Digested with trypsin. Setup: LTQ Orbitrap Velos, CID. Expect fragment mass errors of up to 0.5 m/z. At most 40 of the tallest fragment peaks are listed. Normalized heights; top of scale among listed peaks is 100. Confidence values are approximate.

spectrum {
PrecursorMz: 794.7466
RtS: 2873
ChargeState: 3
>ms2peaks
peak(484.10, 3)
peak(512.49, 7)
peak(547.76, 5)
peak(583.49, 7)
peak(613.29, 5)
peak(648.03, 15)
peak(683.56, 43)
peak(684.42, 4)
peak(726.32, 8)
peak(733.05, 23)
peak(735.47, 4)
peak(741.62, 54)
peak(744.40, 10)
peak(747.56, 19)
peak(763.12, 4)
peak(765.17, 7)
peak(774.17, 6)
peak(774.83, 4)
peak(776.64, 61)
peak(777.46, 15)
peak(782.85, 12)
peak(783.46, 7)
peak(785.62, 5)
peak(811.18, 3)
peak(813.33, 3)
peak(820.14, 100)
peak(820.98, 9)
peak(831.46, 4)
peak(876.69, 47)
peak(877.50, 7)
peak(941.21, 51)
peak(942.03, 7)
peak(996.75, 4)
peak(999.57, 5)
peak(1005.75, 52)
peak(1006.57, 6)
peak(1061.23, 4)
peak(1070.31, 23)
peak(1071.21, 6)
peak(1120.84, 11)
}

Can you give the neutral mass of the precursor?
2381.218 Da, found by subtracting 1.00728 from the m/z and multiplying the difference by 3.

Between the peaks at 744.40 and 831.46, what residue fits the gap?
Between the peaks lies a gap of 87.06, matching serine (S), for which the residue mass is 87.03.

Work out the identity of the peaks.
y(11)++ at 583.49; y(12)++ at 648.03; y(13)++ at 683.56; y(14)++ at 733.05; y(15)++ at 776.64; y(16)++ at 820.14; y(17)++ at 876.69; y(18)++ at 941.21; y(19)++ at 1005.75; y(20)++ at 1070.31; y(21)++ at 1120.84; y(21)+++ at 747.56; b(7) at 744.40; b(8) at 831.46; b(6)-H2O at 613.29; b(8)-H2O at 813.33; y(6) or b(7)-H2O at 726.32

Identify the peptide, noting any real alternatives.
  AATEEELSSVAEAAPVTAQRPVR (0.99)

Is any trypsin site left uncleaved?
No.

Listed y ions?
y11, y12, y13, y14, y15, y16, y17, y18, y19, y20 and y21.

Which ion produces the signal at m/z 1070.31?
Assignment for m/z 1070.31: y(20)++, i.e. the last 20 residues (EEELSSVAEAAPVTAQRPVR), charge 2+.